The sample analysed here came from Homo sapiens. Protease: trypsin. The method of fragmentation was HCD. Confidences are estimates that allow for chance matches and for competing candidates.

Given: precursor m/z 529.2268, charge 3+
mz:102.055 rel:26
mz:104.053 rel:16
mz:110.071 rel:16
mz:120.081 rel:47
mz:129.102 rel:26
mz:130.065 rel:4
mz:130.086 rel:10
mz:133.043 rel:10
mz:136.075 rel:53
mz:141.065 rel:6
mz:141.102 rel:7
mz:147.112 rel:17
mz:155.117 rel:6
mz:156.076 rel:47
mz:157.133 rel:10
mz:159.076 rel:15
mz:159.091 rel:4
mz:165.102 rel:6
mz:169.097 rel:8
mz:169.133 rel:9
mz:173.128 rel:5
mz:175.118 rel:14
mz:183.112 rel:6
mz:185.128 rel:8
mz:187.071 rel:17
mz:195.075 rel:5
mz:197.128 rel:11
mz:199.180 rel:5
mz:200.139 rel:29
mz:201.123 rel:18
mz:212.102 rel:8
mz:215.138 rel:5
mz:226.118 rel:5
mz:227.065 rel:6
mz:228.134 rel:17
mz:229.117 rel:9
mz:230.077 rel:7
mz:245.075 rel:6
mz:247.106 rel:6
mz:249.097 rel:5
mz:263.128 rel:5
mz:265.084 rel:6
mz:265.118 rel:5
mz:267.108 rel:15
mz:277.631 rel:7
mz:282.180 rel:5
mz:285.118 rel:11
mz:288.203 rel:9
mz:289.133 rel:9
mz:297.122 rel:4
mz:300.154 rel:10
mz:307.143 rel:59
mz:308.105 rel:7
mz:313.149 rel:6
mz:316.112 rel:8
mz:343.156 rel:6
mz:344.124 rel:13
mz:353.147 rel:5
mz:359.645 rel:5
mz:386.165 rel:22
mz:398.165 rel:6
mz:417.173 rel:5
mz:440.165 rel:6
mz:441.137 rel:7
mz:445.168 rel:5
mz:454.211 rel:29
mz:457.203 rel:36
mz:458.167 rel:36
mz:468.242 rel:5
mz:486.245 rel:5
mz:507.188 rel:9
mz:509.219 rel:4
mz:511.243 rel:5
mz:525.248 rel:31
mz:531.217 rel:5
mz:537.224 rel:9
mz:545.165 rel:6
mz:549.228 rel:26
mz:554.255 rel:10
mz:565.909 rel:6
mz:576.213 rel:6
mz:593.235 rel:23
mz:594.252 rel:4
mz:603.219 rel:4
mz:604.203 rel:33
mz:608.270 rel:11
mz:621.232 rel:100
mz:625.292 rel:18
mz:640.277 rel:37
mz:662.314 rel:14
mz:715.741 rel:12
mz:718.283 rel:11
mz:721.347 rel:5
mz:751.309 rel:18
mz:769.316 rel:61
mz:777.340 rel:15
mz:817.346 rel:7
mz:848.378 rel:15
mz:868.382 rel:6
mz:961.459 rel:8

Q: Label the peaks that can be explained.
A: y1 at 147.112, y2 at 307.143, y3 at 454.211, y4 at 525.248, y4^2 at 263.128, y5 at 640.277, y6 at 769.316, y7 at 868.382, b2 at 212.102, b4 at 458.167, b5 at 621.232, b6 at 718.283, b7 at 817.346, y1-H2O at 129.102, y1-NH3 at 130.086, y2-H2O at 289.133, y6-H2O at 751.309, b2-NH3 at 195.075, b5-H2O at 603.219, b5-NH3 at 604.203, a5 at 593.235, internal DA-CO at 159.076, internal PV-CO at 169.133, internal DA at 187.071, internal PV at 197.128, internal VE-CO at 201.123, internal ED-H2O at 227.065, internal VE at 229.117, internal ED at 245.075, internal FC(+57.02) at 308.105, internal EDA at 316.112, internal PMD at 344.124, internal PMDY at 507.188, immonium E at 102.055, immonium M at 104.053, immonium F at 120.081, immonium C(cam) at 133.043, immonium Y at 136.075

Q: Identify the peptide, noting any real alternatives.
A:
  NPMDYPVEDAFC(+57.02)K - high
Likely interfering peptide: NIDNPALADIYTEH, charge 3, m/z 529.25; its peaks: y1 at 156.076, b2 at 228.134, y2 at 285.118, y3 at 386.165, b4 at 457.203, y4 at 549.228, b5 at 554.255, b6 at 625.292, y5 at 662.314, y6 at 777.340, y7 at 848.378, y8 at 961.459